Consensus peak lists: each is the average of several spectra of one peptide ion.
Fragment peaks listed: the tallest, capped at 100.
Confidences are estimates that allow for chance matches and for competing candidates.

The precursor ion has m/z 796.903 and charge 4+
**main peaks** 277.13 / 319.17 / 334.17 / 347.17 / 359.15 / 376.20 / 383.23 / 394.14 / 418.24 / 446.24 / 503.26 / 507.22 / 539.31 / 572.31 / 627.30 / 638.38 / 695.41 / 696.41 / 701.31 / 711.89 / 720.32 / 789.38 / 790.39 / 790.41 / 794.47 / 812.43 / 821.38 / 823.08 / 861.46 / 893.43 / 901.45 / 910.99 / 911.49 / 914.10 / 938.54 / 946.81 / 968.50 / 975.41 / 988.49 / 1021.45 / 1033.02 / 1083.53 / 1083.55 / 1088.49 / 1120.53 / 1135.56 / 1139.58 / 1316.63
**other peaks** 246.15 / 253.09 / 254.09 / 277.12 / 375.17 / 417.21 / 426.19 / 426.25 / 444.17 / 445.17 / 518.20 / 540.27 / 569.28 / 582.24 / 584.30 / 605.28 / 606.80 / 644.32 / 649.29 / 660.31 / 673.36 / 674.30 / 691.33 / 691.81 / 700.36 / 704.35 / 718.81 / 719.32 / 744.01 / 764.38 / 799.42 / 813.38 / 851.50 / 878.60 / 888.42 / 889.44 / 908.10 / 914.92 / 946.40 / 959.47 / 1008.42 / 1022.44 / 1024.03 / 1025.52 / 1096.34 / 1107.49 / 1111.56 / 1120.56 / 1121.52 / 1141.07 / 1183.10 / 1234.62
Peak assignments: 383.23 [y3 +HVK] | 539.31 [y5 +GV] | 638.38 [y6 +V] | 695.41 [y7 +G] | 794.47 [y8 +V] | 851.50 [y9 +G] | 426.25 [y9++] | 938.54 [y10 +S] | 711.89 [y14++] | 861.46 [y17++ +VAE] | 910.99 [y18++ +V] | 968.50 [y19++ +D] | 1033.02 [y20++ +E] | 1139.58 [y23++ +GGV] | 1183.10 [y24++ +S] | 946.81 [y29+++] | 347.17 [b4] | 446.24 [b5 +V] | 503.26 [b6 +G] | 719.32 [b8 +SE] | 1021.45 [b12] | 1120.53 [b13 +V] | 959.47 [y19-H2O++] | 1024.03 [y20-H2O++] | 701.31 [b8-H2O] | 946.40 [b11-H2O] | 319.17 [a4] | 418.24 [a5] | 691.33 [a8] | 911.49 [y18++ isotope] | 1022.44 [b12 isotope] | 1121.52 [b13 isotope]
Top candidate: AGFAVGSETSGGVEDVVAEHLSFSGVGVGVHVK
Estimated probability: 0.99
Modified residues: none
Monoisotopic mass: 3183.5837 Da
Share of listed intensity explained: 42%
Bonds covered: 19 of 32

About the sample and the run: The origin of the sample is Zea mays. Dissociation method: CID.